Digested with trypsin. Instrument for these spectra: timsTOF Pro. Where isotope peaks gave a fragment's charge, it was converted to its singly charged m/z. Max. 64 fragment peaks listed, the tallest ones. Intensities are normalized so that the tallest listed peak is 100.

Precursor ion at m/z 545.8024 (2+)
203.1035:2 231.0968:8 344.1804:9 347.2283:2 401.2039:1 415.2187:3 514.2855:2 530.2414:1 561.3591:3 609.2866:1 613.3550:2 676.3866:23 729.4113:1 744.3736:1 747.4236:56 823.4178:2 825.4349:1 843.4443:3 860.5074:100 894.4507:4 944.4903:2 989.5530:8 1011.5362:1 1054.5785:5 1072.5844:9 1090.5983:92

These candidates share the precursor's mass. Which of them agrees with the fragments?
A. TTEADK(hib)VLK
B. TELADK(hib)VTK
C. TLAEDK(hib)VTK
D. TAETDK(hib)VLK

TELADK(hib)VTK, listed as B. The b and y ions that match come to 3 for A, 13 for B, 9 for C and 2 for D.

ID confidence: 0.90
What each peak is: 347.2283: y3, 561.3591: y4, 676.3866: y5, 747.4236: y6, 860.5074: y7, 989.5530: y8, 231.0968: b2, 344.1804: b3, 415.2187: b4, 530.2414: b5, 744.3736: b6, 843.4443: b7, 944.4903: b8, 729.4113: y6-H2O, 825.4349: b7-H2O, 203.1035: a2, 1090.5983: p, 401.2039: internal-ADK(hib), 514.2855: internal-LADK(hib)